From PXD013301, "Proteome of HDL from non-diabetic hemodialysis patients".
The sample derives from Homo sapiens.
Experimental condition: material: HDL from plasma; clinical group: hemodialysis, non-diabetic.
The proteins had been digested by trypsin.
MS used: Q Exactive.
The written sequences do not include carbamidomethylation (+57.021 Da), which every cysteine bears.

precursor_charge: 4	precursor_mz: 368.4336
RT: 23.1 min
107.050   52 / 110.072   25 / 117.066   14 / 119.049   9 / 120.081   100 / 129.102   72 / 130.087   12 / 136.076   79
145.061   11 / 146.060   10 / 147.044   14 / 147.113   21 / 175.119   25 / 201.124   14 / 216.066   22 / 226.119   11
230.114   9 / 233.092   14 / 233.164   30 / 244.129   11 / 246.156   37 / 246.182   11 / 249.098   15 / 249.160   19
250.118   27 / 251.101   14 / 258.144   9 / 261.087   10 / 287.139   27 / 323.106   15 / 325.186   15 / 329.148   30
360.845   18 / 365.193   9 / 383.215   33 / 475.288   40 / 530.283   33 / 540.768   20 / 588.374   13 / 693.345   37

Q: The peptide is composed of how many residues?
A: It has 12 residues.

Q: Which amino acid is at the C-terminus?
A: Arginine, written R.

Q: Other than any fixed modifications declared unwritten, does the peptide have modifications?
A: Nope.

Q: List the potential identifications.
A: NYIGSDKYFHAR
ID confidence: high

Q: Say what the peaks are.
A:
120.081  imm(F)
136.076  imm(Y)
693.345  y5
246.156  y2
383.215  y3
530.283  y4
250.118  a2
175.119  y1
110.072  imm(H)
540.768  y9++
360.845  y9+++
117.066  int. GS-CO
145.061  int. GS
244.129  int. DK
261.087  b2-NH3
258.144  int. IGS

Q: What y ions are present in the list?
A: y1, y2, y3, y4, y5 and y9.

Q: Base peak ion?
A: At m/z 120.081: imm(F), corresponding to the immonium ion of phenylalanine.

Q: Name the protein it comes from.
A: Serum amyloid A-1 protein (SAA1, P0DJI8), residues 46 to 57 (shared; other genes: 1).